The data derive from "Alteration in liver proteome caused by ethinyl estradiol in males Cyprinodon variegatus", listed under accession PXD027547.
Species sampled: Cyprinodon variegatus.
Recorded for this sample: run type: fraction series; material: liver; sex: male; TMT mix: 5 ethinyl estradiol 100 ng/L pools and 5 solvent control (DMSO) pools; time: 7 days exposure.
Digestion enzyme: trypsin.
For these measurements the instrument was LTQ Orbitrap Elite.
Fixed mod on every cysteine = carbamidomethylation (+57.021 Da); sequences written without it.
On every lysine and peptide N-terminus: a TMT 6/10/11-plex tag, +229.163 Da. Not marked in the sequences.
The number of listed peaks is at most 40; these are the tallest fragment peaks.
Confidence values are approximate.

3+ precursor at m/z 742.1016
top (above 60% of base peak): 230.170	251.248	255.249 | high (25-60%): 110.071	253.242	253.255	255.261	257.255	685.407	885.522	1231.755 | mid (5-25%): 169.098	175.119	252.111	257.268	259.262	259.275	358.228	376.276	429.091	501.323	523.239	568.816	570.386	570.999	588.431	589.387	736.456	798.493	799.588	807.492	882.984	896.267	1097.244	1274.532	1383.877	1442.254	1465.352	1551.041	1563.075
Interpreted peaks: 376.276 -> y1, 589.387 -> y3, 736.456 -> y4, 807.492 -> y5, 358.228 -> b1, 570.386 -> b3, 685.407 -> b4, 798.493 -> b5, 885.522 -> b6, 568.816 -> b8^2, 110.071 -> immonium H, 230.170 -> tag ion
Putative peptide: QIVDISHNPALAFNVK
Posterior probability: 0.99
Competing matches: nothing close
Calculated monoisotopic mass: 2223.2781 Da; Explained intensity: 35%; Bond coverage: 10 of 15; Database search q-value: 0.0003; Neutral mass: 2223.283 Da; Order taken from the database: I2-V3, H7-N8, P9-L11, N14-V15